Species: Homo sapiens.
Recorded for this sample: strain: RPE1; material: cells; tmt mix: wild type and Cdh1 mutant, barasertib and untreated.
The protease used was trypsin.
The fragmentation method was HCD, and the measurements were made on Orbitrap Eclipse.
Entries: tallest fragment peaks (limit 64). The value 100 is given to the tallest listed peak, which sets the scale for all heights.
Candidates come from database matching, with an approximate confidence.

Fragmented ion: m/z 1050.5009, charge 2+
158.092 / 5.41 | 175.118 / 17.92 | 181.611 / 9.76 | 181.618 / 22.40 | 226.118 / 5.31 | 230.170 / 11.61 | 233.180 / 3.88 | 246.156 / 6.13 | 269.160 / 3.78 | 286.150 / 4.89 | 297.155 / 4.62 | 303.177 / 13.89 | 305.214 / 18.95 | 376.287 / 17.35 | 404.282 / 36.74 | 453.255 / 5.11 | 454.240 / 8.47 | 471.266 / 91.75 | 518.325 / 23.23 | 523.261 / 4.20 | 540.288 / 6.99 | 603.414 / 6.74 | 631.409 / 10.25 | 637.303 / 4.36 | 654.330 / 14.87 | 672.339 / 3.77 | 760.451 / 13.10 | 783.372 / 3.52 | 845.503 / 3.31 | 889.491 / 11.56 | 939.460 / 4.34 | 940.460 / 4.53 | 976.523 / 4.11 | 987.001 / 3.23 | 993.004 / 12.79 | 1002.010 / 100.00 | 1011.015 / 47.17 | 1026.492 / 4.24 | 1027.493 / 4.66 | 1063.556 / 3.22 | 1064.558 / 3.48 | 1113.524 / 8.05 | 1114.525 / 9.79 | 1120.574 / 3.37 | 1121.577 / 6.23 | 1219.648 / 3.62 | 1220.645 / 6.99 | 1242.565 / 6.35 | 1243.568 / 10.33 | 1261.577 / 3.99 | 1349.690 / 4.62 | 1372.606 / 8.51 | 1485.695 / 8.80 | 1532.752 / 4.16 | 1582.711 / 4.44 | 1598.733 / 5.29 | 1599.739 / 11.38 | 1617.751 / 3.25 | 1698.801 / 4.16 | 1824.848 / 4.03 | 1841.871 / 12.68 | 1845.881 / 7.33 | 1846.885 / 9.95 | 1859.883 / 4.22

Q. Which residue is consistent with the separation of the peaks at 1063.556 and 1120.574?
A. A gap of 57.018 fits glycine (G), residue mass 57.021.

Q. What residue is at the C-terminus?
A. Arginine, symbol R.

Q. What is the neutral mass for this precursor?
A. A neutral mass of 2098.987 Da follows from (m/z − 1.00728) × 2.

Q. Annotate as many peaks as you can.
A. 175.118 y(1) +R; 246.156 y(2) +A; 303.177 y(3) +G; 471.266 y(5) +PA; 404.282 b(1) +[+304.2071]-V; 518.325 b(2) +N; 631.409 b(3) +L; 760.451 b(4) +E; 889.491 b(5) +E; 976.523 b(6) +S; 1063.556 b(7) +S; 1120.574 b(8) +G; 1219.648 b(9) +V; 158.092 y(1)-NH3; 286.150 y(3)-NH3; 454.240 y(5)-NH3; 540.288 y(6)-H3PO4; 654.330 y(7)-H3PO4; 783.372 y(8)-H3PO4; 939.460 y(10)-H3PO4; 1026.492 y(11)-H3PO4; 1113.524 y(12)-H3PO4; 1242.565 y(13)-H3PO4; 1598.733 y(16)-H3PO4; 376.287 a(1); 603.414 a(3); 226.118 internal PAG; 297.155 internal PAGA; 305.214 cleaved tag; 940.460 y(10)-H3PO4 M+1; 1027.493 y(11)-H3PO4 M+1; 1064.558 b(7) M+1; 1114.525 y(12)-H3PO4 M+1

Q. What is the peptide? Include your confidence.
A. [+304.2071]-VNLEESSGVENS[+79.9663]PAGAR (0.99)

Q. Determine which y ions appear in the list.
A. y1, y2, y3 and y5.

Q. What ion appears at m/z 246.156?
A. The peak at m/z 246.156 is the ion y(2), which here means the last 2 residues (AR), charge 1+.

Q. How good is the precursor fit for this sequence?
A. Calculation gives m/z 1050.5001, hence an error of +0.7 ppm.

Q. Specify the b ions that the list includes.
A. b1, b2, b3, b4, b5, b6, b7, b8 and b9.